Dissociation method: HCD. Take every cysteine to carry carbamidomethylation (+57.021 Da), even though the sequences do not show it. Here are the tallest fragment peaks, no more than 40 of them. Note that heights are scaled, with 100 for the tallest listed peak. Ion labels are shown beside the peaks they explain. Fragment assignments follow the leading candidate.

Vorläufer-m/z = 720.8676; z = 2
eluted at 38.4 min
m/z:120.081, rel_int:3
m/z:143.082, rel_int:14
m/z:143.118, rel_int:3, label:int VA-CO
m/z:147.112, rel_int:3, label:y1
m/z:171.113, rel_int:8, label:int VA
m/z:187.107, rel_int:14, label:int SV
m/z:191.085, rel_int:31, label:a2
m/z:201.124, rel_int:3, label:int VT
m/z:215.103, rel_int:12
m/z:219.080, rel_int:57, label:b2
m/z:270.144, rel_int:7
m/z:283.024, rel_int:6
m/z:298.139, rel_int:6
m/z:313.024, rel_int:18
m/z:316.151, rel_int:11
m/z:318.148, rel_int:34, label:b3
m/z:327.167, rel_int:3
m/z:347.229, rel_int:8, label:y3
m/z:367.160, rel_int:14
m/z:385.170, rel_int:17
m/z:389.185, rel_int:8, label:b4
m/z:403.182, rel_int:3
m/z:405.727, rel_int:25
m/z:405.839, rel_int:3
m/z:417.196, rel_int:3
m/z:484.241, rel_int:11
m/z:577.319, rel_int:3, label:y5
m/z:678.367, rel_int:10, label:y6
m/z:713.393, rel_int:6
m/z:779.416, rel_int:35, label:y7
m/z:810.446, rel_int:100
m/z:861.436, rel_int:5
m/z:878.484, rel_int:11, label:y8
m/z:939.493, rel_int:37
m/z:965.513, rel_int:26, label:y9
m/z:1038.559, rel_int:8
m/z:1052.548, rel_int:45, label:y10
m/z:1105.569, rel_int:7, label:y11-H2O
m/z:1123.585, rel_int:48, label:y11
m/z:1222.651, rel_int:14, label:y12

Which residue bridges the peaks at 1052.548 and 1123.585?
The observed gap, 71.037, agrees with the residue mass of alanine (A), 71.037.

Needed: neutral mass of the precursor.
The m/z less the proton mass (1.00728), all multiplied by 2, is 1439.721 Da.

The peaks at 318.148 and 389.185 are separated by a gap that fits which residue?
Measured gap 71.037 versus residue mass 71.037: a match to alanine (A).

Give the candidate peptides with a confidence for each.
SMVASSVTTTESIK [very strong]